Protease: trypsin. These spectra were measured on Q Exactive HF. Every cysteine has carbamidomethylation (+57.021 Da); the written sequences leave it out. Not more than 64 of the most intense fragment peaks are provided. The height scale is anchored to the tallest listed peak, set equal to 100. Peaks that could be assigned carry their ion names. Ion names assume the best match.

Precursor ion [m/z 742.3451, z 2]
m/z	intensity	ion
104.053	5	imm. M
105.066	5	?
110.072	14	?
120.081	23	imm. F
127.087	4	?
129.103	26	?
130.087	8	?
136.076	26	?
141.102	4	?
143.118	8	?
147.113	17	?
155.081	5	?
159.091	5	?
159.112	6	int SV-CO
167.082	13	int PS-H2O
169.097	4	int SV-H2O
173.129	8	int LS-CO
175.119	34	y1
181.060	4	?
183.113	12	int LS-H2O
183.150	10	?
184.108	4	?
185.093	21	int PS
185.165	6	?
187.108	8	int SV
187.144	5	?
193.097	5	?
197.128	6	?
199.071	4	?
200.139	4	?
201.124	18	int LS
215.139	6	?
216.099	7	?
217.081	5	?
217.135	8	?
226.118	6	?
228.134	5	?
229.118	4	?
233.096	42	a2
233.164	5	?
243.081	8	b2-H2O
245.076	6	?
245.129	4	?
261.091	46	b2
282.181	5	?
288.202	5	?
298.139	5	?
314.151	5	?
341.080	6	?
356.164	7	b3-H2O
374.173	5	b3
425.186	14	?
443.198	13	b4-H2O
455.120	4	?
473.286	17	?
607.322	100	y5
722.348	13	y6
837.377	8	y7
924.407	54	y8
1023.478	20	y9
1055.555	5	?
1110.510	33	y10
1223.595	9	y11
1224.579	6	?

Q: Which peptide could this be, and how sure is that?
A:
1. EMLSVSDDPSTFR, probability 0.99

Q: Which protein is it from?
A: Juvenile hormone binding protein (Q94607, Locusta migratoria), residues 551 to 563.